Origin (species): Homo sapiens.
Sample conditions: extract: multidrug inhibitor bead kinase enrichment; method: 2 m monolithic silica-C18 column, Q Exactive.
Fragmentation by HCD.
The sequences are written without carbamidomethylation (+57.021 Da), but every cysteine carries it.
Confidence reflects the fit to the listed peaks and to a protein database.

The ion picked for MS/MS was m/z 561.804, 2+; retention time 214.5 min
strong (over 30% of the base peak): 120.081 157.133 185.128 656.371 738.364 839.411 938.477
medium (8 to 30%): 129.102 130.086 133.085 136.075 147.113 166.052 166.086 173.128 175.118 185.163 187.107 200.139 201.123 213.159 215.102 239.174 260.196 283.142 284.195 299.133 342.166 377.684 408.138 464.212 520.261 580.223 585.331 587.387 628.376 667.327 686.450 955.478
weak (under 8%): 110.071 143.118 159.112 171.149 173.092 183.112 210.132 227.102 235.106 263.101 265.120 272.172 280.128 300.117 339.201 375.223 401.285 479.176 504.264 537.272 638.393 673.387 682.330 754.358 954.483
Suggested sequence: ALVTAYEDIK [0.99]
Mods: none | Calculated monoisotopic mass: 1121.5968 Da | Share of listed intensity explained: 58% | Protein: 5-azacytidine-induced protein 2 (AZI2, Q9H6S1) | Residues: 40-49 | Residues whose order the peaks leave open: A1-L2
What each peak is:
| m/z | ion |
|---|---|
| 147.11 | y1 +K |
| 260.20 | y2 +I |
| 375.22 | y3 +D |
| 504.26 | y4 +E |
| 667.33 | y5 +Y |
| 738.36 | y6 +A |
| 839.41 | y7 +T |
| 938.48 | y8 +V |
| 185.13 | b2 +AL |
| 284.20 | b3 +V |
| 129.10 | y1-H2O |
| 130.09 | y1-NH3 |
| 157.13 | a2 |
| 173.09 | internal TA |
| 173.13 | internal VT-CO |
| 183.11 | internal VT-H2O |
| 185.16 | internal LV-CO |
| 201.12 | internal VT |
| 213.16 | internal LV |
| 235.11 | internal AY |
| 408.14 | internal YED |
| 479.18 | internal AYED |
| 136.08 | Imm-Y |